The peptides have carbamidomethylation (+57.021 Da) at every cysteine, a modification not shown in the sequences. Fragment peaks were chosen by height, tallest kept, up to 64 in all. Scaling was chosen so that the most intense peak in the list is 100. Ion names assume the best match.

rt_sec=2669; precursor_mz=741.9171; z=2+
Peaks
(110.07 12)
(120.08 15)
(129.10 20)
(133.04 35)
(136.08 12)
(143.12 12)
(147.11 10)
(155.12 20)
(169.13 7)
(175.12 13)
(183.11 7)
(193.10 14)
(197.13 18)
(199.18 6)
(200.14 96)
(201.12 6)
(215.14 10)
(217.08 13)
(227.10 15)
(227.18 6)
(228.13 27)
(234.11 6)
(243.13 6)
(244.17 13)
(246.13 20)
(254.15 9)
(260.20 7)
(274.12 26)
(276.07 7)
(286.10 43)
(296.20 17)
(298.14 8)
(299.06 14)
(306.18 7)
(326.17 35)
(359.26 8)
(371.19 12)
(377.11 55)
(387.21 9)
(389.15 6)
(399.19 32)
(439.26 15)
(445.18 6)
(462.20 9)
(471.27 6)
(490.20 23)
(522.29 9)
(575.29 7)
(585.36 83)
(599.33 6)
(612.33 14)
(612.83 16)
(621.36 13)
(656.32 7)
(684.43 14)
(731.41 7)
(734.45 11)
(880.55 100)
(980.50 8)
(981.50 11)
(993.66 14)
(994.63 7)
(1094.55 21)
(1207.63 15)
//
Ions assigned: 129.10 y(1)-H2O | 133.04 immonium C(cam) | 147.11 y(1) | 217.08 b(2) | 260.20 y(2) | 296.20 internal PVV | 326.17 internal VPE | 359.26 y(3) | 377.11 b(3) | 387.21 internal CLL | 389.15 internal DCL | 439.26 internal PEVL | 462.20 a(4) | 490.20 b(4) | 522.29 internal PVVPE | 585.36 y(5) | 621.36 internal PVVPEV | 684.43 y(6) | 880.55 y(8)
Candidate: TDCLLPVVPEVLK
Conf.: near certain, 99%
Elemental formula: C67H115N15O20S | Monoisotopic mass: 1481.8164 Da | Bonds covered: 9 of 12 | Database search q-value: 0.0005 | Precursor neutral mass: 1481.820 Da

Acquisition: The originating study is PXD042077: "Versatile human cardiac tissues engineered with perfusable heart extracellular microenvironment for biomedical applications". The material is from Sus scrofa domesticus. Porcine hearts decellularized and processed to ECM hydrogel; bottom-up proteomics digestion; LC-MS/MS on Q Exactive HF. Sample details: material: decellularized heart extracellular matrix hydrogel. Peptides were generated by digestion with trypsin. Peptides were fragmented with HCD and the spectra were recorded on Q Exactive HF.